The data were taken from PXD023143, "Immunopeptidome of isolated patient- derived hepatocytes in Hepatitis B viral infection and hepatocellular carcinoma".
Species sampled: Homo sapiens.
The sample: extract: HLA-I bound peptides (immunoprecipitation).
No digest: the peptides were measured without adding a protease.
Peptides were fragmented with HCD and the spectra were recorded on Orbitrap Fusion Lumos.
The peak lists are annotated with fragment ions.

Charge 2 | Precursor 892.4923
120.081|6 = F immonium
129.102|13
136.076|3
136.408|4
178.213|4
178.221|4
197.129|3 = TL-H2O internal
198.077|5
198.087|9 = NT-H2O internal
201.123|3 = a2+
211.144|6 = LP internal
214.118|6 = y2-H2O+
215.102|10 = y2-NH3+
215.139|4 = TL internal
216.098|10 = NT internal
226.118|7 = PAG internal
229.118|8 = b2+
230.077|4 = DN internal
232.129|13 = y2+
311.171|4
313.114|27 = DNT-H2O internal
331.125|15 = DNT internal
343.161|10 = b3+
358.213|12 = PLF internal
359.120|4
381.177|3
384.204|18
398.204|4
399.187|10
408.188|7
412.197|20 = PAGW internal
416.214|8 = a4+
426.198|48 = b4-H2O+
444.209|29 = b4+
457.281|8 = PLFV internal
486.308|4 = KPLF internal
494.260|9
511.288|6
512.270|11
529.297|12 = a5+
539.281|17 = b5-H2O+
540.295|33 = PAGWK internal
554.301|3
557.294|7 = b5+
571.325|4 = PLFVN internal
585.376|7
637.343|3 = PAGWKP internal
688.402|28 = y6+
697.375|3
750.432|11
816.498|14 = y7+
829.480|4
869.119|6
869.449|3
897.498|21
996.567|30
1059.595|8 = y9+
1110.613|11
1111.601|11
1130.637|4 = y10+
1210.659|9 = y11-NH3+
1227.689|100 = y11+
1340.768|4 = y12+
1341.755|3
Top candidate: LDNTLPAGWKPLFVNV
Chance of being right: 99%
Next best: none
PTMs: none | Elemental formula: C85H130N20O22 | Calculated monoisotopic mass: 1782.9669 Da | Error: +1.8 ppm | Cleavages seen: 9 of 15 | From protein: Carbamoyl-phosphate synthase [ammonia], mitochondrial (CPS1, P31327) | Position in protein: 341-356 | Protein's organism: Homo sapiens | Neutral mass: 1782.970 Da | Residues the ladder does not order: L1-D2, G8-W9, P11-V14, N15-V16